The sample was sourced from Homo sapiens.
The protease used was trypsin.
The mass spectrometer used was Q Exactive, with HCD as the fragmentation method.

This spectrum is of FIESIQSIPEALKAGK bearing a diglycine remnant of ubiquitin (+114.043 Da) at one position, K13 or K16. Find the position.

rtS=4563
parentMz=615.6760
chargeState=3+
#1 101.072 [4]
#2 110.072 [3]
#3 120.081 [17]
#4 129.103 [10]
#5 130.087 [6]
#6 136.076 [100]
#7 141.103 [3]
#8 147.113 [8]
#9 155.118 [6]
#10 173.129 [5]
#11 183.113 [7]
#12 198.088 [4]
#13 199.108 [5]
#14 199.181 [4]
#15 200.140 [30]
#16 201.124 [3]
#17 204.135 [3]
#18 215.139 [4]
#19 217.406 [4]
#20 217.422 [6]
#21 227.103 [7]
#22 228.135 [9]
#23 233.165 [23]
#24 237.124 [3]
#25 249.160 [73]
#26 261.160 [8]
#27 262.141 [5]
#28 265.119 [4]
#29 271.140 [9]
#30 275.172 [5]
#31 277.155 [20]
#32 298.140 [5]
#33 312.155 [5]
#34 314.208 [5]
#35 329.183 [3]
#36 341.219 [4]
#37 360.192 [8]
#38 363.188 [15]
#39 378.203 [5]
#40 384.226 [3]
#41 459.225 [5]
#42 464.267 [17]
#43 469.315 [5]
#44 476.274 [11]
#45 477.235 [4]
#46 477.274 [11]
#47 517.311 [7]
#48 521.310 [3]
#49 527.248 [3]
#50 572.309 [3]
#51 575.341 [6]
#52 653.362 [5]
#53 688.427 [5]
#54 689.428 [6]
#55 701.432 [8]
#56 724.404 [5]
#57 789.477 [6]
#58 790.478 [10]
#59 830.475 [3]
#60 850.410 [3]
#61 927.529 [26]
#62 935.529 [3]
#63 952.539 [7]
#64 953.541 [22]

The observation of y_1 at 147.113, y_2 at 204.135 and y_3 at 275.172 is consistent with K13 and inconsistent with K16. Localized to K13: FIESIQSIPEALK(+114.04)AGK.

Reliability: 0.99
Fragment annotation:
Imm-Q	101.072
Imm-F	120.081
y_1-18	129.103
y_1-17	130.087
y_1	147.113
y_2	204.135
a_2	233.165
b_2	261.160
y_3	275.172
internal-PEA	298.140
internal-SIQ	329.183
b_4-18	459.225
y_8^2+	464.267
b_4	477.235
y_4	517.311
b_5-18	572.309
internal-PEALK(+114.04)	653.362
y_6	701.432
internal-PEALK(+114.04)A	724.404
y_7	830.475
y_8	927.529
Likely co-fragmented peptide: YLYTLVITDK (2+), giving y_2 262.141, b_2 277.155, y_3 363.188, y_4 476.274, y_5 575.341, y_6 688.427, y_7 789.477, y_8 952.539